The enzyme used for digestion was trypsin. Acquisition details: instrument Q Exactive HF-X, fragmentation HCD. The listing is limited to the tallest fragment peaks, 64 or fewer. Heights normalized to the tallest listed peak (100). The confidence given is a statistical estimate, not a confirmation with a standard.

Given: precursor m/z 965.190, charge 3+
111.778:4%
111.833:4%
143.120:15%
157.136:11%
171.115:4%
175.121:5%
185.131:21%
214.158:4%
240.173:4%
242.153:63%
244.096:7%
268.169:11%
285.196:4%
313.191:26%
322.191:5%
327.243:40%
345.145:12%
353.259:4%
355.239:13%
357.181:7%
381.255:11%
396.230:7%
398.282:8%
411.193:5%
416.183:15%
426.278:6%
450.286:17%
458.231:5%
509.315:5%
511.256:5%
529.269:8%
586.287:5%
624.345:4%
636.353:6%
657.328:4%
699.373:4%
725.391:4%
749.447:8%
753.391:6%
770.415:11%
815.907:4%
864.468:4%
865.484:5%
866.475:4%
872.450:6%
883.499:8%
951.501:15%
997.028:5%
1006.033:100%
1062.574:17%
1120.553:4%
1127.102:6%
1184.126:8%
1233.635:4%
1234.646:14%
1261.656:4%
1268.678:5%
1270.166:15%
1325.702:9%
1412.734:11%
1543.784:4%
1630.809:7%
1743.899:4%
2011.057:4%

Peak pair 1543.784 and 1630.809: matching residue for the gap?
The step is 87.025; serine (S) has residue mass 87.032 and matches it.

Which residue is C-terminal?
Arginine, symbol R.

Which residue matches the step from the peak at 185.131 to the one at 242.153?
Measured gap 57.022 versus residue mass 57.021: a match to glycine (G).

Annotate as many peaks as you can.
y1 175.121
y2 322.191
y3 450.286
y5 636.353
y6 749.447
y7 864.468
y8 951.501
y11 1268.678
y12 1325.702
y13 1412.734
y14 1543.784
y15 1630.809
y15^2 815.907
y16 1743.899
y16^2 872.450
y19 2011.057
y19^2 1006.033
y20^2 1062.574
y21^2 1127.102
y22^2 1184.126
y23^2 1234.646
y24^2 1270.166
b2 185.131
b3 242.153
b4 355.239
b5 426.278
b8 770.415
b9 883.499
y19-18^2 997.028
y24-17^2 1261.656
b6-18 509.315
b7-17 624.345
b8-17 753.391
b9-18 865.484
b9-17 866.475
a2 157.136
a3 214.158
a4 327.243
a5 398.282
internal GI-28 143.120
internal GI 171.115
internal NE 244.096
internal IPG 268.169
internal AGIA 313.191
internal TNE 345.145
internal NEI 357.181
internal IPGI 381.255
internal ATNE 416.183
internal TNEI 458.231

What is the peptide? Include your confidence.
IAGIATNEIPGILSMSGGFISDIADKFR
Est. probability: 99%
Runners-up: none in contention

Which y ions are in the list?
y1, y2, y3, y5, y6, y7, y8, y11, y12, y13, y14, y15, y16, y19, y20, y21, y22, y23 and y24.

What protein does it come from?
Stress response regulator gls24 homolog (MX635_07815, A0AAW8RDU4, Carnobacterium divergens), residues 37 to 64; the same sequence is also encoded elsewhere (other genes: 1).

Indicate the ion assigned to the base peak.
Assignment for m/z 1006.033: y19^2, i.e. the last 19 residues (PGILSMSGGFISDIADKFR), charge 2+.